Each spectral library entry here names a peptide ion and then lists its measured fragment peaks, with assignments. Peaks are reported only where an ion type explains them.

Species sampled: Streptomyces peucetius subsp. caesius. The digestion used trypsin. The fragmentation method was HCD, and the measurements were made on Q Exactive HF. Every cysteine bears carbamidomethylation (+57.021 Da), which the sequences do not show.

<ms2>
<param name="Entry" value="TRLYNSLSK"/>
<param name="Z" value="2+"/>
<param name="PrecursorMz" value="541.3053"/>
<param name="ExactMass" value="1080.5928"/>
<x>84.081 86.097 87.056 101.108 112.087 129.102 130.086 136.076 147.113 173.129 201.124 216.134 217.119 234.145 241.130 258.155 324.676 347.229 359.188 359.683 368.191 434.257 468.251 532.302 532.794 534.306 548.302 648.348 707.380 717.371 735.378 820.470 824.450 830.456 848.464 907.497 935.503</x>
<rel_int>0.705 0.779 0.031 0.063 0.121 1.000 0.358 0.106 0.437 0.063 0.097 0.196 0.038 0.651 0.111 0.078 0.035 0.055 0.080 0.074 0.062 0.032 0.047 0.132 0.090 0.091 0.029 0.221 0.138 0.154 0.573 0.308 0.055 0.031 0.251 0.097 0.114</rel_int>
<annotation>"immonium K-NH3" "immonium L/I" "immonium N" "immonium K" "immonium R-NH3" "y1-H2O" "y1-NH3" "immonium Y" "y1" "int SL-CO" "int SL" "y2-H2O" "y2-NH3" "y2" "b2-NH3" "b2" "b5 2+" "y3" "b6-H2O 2+" "b6-NH3 2+" "b6 2+" "y4" "b8 2+" "precursor-H2O 2+" "precursor-NH3 2+" "b4" "y5" "b5" "a6" "b6-H2O" "b6" "a7" "y7" "b7-H2O" "b7" "a8" "b8"</annotation>
</ms2>
Match confidence: very high